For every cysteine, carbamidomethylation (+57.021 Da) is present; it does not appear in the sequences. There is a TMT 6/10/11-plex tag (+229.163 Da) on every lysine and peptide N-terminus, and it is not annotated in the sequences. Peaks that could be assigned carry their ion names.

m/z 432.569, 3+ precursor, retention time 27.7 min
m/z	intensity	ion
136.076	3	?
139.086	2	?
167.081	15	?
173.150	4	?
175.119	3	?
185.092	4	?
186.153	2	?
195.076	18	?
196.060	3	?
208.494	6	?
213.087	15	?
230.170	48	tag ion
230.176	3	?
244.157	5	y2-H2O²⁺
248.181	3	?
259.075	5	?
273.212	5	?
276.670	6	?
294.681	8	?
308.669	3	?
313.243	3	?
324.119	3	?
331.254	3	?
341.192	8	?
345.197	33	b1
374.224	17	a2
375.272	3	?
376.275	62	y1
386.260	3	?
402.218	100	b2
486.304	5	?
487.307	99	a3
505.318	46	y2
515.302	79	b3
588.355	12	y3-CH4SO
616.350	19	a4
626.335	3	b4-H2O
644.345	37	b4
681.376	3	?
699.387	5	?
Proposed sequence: DGLEM[Oxidation]EK [99%]
Modifications: oxidation on M5
Formula: C49[13C]8H96N10[15N]2O19S
Backbone bonds with an ion: 6 of 6
Organism: Homo sapiens
Order not fixed by the main ion series: none

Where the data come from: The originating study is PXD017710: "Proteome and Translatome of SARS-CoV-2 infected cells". Organism of origin: Homo sapiens. The sample: run type: fraction series; material: cells; fraction: 2. The protease here was trypsin. Instrument = Q Exactive HF; fragmentation = HCD.